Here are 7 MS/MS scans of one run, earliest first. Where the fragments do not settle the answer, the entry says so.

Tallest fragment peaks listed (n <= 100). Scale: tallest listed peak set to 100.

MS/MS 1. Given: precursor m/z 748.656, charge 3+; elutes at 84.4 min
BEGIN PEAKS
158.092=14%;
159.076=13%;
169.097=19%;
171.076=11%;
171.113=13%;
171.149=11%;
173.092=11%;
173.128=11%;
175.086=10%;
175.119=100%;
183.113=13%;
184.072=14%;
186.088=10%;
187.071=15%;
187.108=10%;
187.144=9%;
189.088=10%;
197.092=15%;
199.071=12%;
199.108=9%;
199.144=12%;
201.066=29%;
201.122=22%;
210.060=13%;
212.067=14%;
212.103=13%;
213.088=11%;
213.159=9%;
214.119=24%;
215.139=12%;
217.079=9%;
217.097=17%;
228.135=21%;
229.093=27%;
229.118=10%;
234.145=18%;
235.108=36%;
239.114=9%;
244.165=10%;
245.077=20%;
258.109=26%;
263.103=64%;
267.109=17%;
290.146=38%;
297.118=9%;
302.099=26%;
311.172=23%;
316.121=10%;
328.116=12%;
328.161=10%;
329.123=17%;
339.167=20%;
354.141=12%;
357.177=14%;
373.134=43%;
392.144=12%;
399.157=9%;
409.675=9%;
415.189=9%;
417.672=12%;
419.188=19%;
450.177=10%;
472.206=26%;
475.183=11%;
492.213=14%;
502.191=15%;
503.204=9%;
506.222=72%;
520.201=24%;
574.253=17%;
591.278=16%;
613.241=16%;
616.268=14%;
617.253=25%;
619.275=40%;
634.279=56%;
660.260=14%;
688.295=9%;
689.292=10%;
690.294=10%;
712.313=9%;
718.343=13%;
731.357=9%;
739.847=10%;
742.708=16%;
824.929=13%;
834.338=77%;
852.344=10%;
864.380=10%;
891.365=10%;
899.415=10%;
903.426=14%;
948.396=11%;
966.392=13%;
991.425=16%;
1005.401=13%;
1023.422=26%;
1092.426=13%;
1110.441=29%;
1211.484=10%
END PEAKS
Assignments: 158.09 (y1-NH3) | 159.08 (int. EG-CO) | 171.08 (int. ST-H2O) | 171.11 (int. AV) | 171.15 (int. VV-CO) | 175.12 (y1) | 187.07 (int. EG) | 189.09 (int. ST) | 199.14 (int. VV) | 214.12 (int. VN) | 228.14 (int. GAV) | 229.09 (int. NN) | 235.11 (a2) | 245.08 (int. DE) | 258.11 (int. EGA) | 263.10 (b2) | 290.15 (y2) | 302.10 (int. DEG) | 328.16 (int. VNN) | 357.18 (int. EGAV) | 373.13 (int. DEGA) | 392.14 (b3) | 417.67 (y6-H2O(2+)) | 419.19 (y3) | 475.18 (y8-NH3(2+)) | 492.21 (a5) | 502.19 (b5-H2O) | 503.20 (y9-H2O(2+)) | 506.22 (y4) | 520.20 (b5) | 591.28 (a6) | 616.27 (y5-H2O) | 617.25 (y5-NH3) | 619.28 (b6) | 634.28 (y5) | 718.34 (b7) | 834.34 (y6-H2O) | 852.34 (y6) | 891.37 (y7-H2O) | 948.40 (y8-H2O) | 966.39 (y8) | 991.43 (y19(2+)) | 1005.40 (y9-H2O) | 1023.42 (y9) | 1092.43 (y10-H2O) | 1110.44 (y10) | 1211.48 (y11)
Rank 1: FDEGAVVNNSTSGGGW[+31.9898]QSEDR
Conf.: 90%
PTMs: dioxidation on W16; Bond coverage: 15 of 20; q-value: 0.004

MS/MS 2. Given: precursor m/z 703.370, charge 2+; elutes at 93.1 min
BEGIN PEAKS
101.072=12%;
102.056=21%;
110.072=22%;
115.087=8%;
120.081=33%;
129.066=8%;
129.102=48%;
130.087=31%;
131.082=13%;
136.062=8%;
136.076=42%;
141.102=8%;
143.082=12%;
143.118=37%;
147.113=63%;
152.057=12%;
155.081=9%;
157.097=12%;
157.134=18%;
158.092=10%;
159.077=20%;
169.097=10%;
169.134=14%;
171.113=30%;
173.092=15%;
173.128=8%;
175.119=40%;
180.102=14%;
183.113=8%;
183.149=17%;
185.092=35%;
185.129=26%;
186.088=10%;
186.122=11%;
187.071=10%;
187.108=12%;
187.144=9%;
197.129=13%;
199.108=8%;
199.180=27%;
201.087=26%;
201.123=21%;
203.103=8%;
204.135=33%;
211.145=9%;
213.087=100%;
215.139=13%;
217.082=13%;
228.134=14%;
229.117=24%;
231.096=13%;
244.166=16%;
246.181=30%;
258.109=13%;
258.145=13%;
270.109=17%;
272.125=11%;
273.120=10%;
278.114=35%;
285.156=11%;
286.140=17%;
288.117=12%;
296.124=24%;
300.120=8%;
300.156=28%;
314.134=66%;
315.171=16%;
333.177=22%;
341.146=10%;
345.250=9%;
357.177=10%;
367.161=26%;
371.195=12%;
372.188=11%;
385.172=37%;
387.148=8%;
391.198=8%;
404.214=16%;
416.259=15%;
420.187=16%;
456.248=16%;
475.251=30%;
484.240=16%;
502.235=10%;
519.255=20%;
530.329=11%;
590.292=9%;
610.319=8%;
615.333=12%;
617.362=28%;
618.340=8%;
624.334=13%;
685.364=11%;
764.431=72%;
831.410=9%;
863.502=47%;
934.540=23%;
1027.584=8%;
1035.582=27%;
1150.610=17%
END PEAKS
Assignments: 120.08 (F immonium) | 129.10 (y1-H2O) | 130.09 (y1-NH3) | 131.08 (a2) | 147.11 (y1) | 159.08 (b2) | 228.13 (a3) | 246.18 (y2) | 270.11 (int. DTA-H2O) | 273.12 (int. SNA) | 285.16 (int. NAV) | 288.12 (int. DTA) | 296.12 (int. PDT-H2O) | 300.12 (int. SPD) | 314.13 (int. PDT) | 345.25 (y3) | 372.19 (int. SNAV) | 385.17 (int. PDTA) | 420.19 (int. FSNA) | 484.24 (int. PDTAV) | 530.33 (y5) | 615.33 (y12-H2O(2+)) | 617.36 (y6) | 624.33 (y12(2+)) | 764.43 (y7) | 863.50 (y8) | 934.54 (y9) | 1035.58 (y10) | 1150.61 (y11)
Rank 1: ASPDTAVFSNAVVK
Conf.: 99%
PTMs: none; Bond coverage: 11 of 13; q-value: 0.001

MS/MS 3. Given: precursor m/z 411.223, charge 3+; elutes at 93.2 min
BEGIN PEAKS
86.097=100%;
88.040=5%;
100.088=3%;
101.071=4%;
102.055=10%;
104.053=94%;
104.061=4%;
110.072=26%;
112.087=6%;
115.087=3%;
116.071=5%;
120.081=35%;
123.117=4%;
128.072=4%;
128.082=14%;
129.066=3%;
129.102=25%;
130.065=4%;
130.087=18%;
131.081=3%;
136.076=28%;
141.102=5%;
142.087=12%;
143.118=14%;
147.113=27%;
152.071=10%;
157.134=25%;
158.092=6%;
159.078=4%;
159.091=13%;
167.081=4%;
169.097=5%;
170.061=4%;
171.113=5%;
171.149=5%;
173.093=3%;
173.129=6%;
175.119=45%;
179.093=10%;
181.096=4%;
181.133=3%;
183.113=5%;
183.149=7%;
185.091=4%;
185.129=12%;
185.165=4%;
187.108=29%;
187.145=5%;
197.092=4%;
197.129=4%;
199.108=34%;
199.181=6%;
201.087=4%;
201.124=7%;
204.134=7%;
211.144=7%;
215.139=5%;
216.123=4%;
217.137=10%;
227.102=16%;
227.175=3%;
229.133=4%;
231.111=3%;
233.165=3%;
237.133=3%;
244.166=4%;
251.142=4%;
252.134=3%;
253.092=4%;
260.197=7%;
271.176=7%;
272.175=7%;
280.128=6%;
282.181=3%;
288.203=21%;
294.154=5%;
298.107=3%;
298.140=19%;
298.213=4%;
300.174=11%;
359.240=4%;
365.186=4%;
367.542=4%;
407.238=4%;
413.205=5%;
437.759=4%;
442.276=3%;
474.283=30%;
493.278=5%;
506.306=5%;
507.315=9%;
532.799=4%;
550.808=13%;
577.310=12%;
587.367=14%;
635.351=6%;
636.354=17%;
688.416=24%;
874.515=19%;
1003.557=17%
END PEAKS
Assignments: 86.10 (L/I immonium) | 102.06 (E immonium) | 104.05 (M immonium) | 112.09 (R-NH3 immonium) | 158.09 (y1-NH3) | 159.09 (W immonium) | 175.12 (y1) | 229.13 (y3-NH3(2+)) | 271.18 (y2-NH3) | 288.20 (y2) | 367.54 (y8(3+)) | 413.21 (int. PEK[+58.0055]) | 437.76 (y6(2+)) | 474.28 (y3) | 493.28 (y7-H2O(2+)) | 550.81 (y8(2+)) | 587.37 (y4) | 688.42 (y5) | 874.52 (y6) | 1003.56 (y7)
Rank 1: MPEK[+58.0055]TLWIR
Conf.: 75%
Lower-ranked matches: none of these, probability 25%

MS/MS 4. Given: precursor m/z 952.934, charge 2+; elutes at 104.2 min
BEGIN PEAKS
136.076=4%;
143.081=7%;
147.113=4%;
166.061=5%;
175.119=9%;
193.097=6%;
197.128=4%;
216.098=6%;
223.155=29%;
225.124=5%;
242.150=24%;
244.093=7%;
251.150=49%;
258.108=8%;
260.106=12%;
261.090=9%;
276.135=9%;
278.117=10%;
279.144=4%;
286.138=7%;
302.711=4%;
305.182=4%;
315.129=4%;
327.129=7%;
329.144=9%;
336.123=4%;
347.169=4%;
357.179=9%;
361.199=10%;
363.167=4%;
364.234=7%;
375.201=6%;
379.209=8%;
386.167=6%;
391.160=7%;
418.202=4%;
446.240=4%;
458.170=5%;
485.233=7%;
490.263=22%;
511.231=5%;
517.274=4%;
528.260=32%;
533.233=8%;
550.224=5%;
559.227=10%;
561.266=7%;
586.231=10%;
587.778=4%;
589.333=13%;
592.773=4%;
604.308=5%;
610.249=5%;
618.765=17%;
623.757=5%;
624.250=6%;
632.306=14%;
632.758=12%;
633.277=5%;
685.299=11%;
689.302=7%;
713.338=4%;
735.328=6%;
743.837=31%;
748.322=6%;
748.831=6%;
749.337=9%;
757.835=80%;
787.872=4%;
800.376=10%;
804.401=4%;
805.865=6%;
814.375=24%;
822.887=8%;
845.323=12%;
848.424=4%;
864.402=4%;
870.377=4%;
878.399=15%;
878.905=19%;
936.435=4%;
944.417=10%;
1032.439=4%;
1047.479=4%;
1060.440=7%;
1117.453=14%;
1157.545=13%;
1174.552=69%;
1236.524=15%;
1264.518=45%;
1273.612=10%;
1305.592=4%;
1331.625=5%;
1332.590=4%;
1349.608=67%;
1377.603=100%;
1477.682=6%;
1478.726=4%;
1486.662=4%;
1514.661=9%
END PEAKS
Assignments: 216.10 (b2) | 260.11 (y2-H2O) | 261.09 (y2-NH3) | 278.12 (y2) | 364.23 (int. IHL) | 379.21 (int. HLQ) | 446.24 (int. QGFI) | 458.17 (b8-NH3(2+)) | 511.23 (y4-NH3) | 528.26 (y4) | 550.22 (b10-H2O(2+)) | 559.23 (b10(2+)) | 623.76 (b11-H2O(2+)) | 624.25 (b11-NH3(2+)) | 632.76 (b11(2+)) | 689.30 (b12(2+)) | 748.83 (b13-H2O(2+)) | 749.34 (b13-H2O(2+)+i) | 757.84 (b13(2+)) | 787.87 (y13(2+)) | 805.87 (b14-NH3(2+)) | 814.38 (b14(2+)) | 878.40 (b15(2+)) | 878.91 (b15(2+)+i) | 944.42 (prec-NH3(2+)) | 1032.44 (a9) | 1060.44 (b9) | 1117.45 (b10) | 1157.55 (y10-H2O) | 1236.52 (a11) | 1264.52 (b11) | 1349.61 (a12) | 1377.60 (b12) | 1486.66 (a13) | 1514.66 (b13)
Rank 1: TNDQDRDSQGFIHLQM
Conf.: 99%
PTMs: none; Bond coverage: 9 of 15; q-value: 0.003

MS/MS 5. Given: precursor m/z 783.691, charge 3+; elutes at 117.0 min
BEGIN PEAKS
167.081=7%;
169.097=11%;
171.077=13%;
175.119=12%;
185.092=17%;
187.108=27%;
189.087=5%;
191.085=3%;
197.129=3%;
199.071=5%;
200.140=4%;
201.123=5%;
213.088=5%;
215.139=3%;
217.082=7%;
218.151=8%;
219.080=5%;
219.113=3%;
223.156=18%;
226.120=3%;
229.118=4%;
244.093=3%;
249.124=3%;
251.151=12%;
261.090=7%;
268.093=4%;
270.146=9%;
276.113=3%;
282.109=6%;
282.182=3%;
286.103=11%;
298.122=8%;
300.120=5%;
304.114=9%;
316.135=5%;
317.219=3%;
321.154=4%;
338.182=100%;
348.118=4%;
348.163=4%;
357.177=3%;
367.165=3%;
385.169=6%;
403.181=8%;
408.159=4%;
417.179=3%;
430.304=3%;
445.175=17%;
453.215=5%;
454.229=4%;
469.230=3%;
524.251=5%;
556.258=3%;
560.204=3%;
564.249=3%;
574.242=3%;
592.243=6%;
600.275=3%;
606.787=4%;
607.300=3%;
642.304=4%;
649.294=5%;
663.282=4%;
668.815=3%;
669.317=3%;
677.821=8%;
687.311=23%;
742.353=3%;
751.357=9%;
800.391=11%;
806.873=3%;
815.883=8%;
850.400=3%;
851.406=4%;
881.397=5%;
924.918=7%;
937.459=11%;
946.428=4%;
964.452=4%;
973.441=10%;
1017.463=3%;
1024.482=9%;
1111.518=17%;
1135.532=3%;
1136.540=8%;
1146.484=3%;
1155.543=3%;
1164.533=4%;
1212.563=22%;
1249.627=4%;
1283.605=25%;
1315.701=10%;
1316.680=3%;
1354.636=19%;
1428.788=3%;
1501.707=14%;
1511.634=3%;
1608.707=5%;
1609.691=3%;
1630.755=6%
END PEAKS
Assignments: 167.08 (int. PS-H2O) | 169.10 (b2-H2O) | 171.08 (int. ST-H2O) | 175.12 (y1) | 185.09 (int. PS) | 187.11 (b2) | 189.09 (int. ST) | 191.09 (int. SM-CO) | 199.07 (int. TD-H2O) | 213.09 (int. DP) | 217.08 (int. TD) | 219.08 (int. SM) | 219.11 (int. FA) | 223.16 (int. HI-CO) | 251.15 (int. HI) | 261.09 (int. ME) | 270.15 (b3-H2O) | 282.11 (int. DPS-H2O) | 286.10 (int. STD-H2O) | 298.12 (int. PSM-H2O) | 300.12 (int. DPS) | 304.11 (int. STD) | 316.14 (int. PSM) | 321.15 (y2-NH3) | 338.18 (y2) | 385.17 (b4-H2O) | 403.18 (b4) | 408.16 (int. MEF) | 445.18 (int. PSME) | 453.22 (y3) | 469.23 (y7(2+)) | 524.25 (y4) | 556.26 (y9(2+)) | 592.24 (int. PSMEF) | 606.79 (y10(2+)) | 642.30 (y11(2+)) | 663.28 (int. PSMEFA) | 668.82 (y12-H2O(2+)) | 669.32 (y12-NH3(2+)) | 677.82 (y12(2+)) | 687.31 (y5) | 742.35 (y13-H2O(2+)) | 751.36 (y13(2+)) | 800.39 (y6) | 806.87 (y14-H2O(2+)) | 815.88 (y14(2+)) | 881.40 (y15(2+)) | 924.92 (y16(2+)) | 937.46 (y7) | 973.44 (y17(2+)) | 1024.48 (y8) | 1111.52 (y9) | 1212.56 (y10) | 1283.61 (y11) | 1354.64 (y12) | 1501.71 (y13) | 1630.76 (y14)
Rank 1: VSTDPSMEFAATSSHIYADYR as its M+1 isotope
Conf.: 99%
PTMs: none; Bond coverage: 18 of 20; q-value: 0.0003

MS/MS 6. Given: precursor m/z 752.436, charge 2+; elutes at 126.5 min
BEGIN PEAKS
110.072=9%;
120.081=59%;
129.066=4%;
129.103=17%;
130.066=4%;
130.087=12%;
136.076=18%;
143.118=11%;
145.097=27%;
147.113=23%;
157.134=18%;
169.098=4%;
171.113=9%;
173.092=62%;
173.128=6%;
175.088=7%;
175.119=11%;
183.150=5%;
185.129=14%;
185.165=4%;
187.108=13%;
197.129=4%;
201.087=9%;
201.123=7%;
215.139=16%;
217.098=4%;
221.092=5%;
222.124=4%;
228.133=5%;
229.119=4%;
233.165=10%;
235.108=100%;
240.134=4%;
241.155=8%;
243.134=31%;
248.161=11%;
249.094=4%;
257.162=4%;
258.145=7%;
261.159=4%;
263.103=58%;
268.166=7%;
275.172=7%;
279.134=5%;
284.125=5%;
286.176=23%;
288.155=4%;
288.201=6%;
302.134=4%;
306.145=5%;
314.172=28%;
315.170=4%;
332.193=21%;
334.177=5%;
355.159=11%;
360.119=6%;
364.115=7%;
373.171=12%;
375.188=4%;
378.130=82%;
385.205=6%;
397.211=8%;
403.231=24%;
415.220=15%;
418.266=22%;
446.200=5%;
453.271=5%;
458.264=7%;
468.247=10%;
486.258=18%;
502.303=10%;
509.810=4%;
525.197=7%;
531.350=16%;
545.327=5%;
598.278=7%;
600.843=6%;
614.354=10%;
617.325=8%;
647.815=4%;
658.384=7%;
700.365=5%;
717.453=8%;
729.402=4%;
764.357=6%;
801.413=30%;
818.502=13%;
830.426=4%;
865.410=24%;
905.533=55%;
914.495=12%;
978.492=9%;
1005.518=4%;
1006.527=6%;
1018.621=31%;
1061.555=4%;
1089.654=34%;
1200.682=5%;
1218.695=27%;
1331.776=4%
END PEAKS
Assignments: 129.10 (y1-H2O) | 130.09 (y1-NH3) | 145.10 (a2) | 147.11 (y1) | 173.09 (b2) | 248.16 (y2) | 268.17 (b3-H2O) | 286.18 (b3) | 314.17 (int. AIE) | 375.19 (int. STK[+58.0055]) | 397.21 (b4-H2O) | 415.22 (b4) | 418.27 (y4) | 453.27 (y8(2+)) | 458.26 (a5) | 468.25 (b5-H2O) | 486.26 (b5) | 509.81 (y9(2+)) | 531.35 (y5) | 545.33 (y10(2+)) | 600.84 (y11-H2O(2+)) | 717.45 (y6) | 818.50 (y7) | 905.53 (y8) | 1018.62 (y9) | 1089.65 (y10) | 1200.68 (y11-H2O) | 1218.70 (y11) | 1331.78 (y12)
Rank 1: TAIEAISTK[+58.0055]LGLTK
Conf.: 75%
Lower-ranked matches: none of these, probability 25%

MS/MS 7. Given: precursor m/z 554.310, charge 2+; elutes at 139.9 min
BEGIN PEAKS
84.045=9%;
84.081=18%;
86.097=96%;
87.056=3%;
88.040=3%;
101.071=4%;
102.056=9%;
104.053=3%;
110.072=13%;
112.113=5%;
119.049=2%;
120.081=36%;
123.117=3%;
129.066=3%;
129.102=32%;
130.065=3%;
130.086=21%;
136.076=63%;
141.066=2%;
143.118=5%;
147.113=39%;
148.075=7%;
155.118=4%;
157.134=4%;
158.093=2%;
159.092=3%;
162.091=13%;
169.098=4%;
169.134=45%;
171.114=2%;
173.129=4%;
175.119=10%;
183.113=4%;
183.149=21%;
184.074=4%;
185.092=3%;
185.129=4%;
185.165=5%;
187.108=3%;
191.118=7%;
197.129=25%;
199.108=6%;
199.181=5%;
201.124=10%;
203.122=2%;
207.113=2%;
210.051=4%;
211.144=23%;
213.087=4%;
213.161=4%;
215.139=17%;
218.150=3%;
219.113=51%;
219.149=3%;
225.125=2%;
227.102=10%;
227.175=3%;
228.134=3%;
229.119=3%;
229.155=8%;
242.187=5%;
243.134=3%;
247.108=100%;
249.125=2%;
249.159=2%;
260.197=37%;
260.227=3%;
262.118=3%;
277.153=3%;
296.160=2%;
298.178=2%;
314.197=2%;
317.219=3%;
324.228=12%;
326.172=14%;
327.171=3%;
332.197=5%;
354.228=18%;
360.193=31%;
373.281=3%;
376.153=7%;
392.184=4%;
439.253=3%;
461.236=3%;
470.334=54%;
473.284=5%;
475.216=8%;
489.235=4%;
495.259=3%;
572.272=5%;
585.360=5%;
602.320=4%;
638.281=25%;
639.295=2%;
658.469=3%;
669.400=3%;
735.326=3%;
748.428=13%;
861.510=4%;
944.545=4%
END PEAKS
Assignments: 84.08 (K-NH3 immonium) | 86.10 (L/I immonium) | 88.04 (D immonium) | 129.10 (y1-H2O) | 130.09 (y1-NH3) | 136.08 (Y immonium) | 143.12 (int. GL-CO) | 147.11 (y1) | 162.09 (a1) | 171.11 (int. GL) | 183.15 (int. PI-CO) | 185.09 (int. DP-CO) | 199.18 (int. IL-CO) | 211.14 (int. PI) | 213.09 (int. DP) | 219.11 (a2) | 227.18 (int. IL) | 242.19 (y2-H2O) | 247.11 (b2) | 249.16 (int. LY-CO) | 260.20 (y2) | 277.15 (int. LY) | 324.23 (int. PIL) | 326.17 (int. DPI) | 332.20 (a3) | 360.19 (b3) | 373.28 (y3) | 376.15 (int. YDP) | 392.18 (int. LYD) | 439.25 (int. DPIL) | 470.33 (y4) | 489.24 (int. LYDP) | 585.36 (y5) | 638.28 (b5) | 748.43 (y6) | 861.51 (y7)
Rank 1: [+26.0157]-YGLYDPILK
Conf.: 70%
Lower-ranked matches: none of these, probability 30%

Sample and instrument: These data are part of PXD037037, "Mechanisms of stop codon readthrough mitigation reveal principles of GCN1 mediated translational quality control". Species in the dataset: Caenorhabditis elegans and Homo sapiens. Protein cleavage by trypsin. Acquisition: HCD on Q Exactive HF.